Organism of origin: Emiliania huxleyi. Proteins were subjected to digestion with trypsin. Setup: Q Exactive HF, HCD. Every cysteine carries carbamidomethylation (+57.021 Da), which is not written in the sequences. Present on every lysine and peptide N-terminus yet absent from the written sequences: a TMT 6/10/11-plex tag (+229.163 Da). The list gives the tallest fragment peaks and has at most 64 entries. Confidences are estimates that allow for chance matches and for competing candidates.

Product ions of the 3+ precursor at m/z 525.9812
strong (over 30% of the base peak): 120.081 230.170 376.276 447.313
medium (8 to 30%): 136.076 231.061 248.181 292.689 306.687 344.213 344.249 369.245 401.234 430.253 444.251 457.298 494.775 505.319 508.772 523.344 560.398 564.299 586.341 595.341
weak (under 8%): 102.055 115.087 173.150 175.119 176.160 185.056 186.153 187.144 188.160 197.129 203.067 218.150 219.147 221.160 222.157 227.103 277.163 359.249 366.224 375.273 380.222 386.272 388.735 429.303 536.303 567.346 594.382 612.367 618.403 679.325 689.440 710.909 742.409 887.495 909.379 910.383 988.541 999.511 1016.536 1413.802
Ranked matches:
1) RPEFQELAK 0.99
PTMs: only the fixed ones
Molecular formula: C66[13C]8H120N16[15N]2O19
Cleavages seen: 7 of 8
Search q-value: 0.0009
Protein: Elongation factor Ts, mitochondrial (EMIHUDRAFT_439791, R1FWF4)
Order not fixed by the main ion series: P2-E3
Labelled peaks: Imm-E 102.055, Imm-F 120.081, internal PE 227.103, whole tag 230.170, b3++ 306.687, y1-NH3 359.249, y1 376.276, b4++ 380.222, b1 386.272, y2-H2O 429.303, b5++ 444.251, y2 447.313, b6++ 508.772, y3 560.398, b3-NH3 595.341, b3 612.367, y4 689.440, b4-NH3 742.409, b5 887.495, a6 988.541, b6-NH3 999.511, b6 1016.536
Likely co-fragmented peptide: GGGYDDDAAFK (3+), giving b2 344.213, b3 401.234, y2 523.344, b4 564.299, y3 594.382, b5 679.325, b7 909.379